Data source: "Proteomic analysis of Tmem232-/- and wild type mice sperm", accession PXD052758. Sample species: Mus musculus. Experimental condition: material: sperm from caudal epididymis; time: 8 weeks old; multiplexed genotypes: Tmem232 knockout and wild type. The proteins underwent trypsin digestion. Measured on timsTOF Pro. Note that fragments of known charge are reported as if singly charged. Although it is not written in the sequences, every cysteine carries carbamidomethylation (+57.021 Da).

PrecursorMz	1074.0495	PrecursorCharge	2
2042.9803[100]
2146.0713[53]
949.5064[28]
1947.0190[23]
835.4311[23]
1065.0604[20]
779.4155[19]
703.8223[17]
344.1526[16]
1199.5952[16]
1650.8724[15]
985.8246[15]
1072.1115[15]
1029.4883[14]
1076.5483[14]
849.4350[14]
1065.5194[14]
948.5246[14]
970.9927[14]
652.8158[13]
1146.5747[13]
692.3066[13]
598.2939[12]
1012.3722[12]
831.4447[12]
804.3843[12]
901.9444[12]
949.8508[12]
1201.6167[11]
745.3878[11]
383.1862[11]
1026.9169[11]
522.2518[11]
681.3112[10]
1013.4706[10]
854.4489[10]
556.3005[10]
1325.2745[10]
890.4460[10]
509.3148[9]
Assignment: AEAPAGPALGLPSPEVESGLER
Conf.: 0.60
Alternatives: something else 0.40
Precursor neutral mass: 2146.084 Da
What each peak is:
mz,ion
835.4311,b10+
854.4489,y17++
948.5246,b11+
1199.5952,y11+
1650.8724,y16+
1947.0190,y20+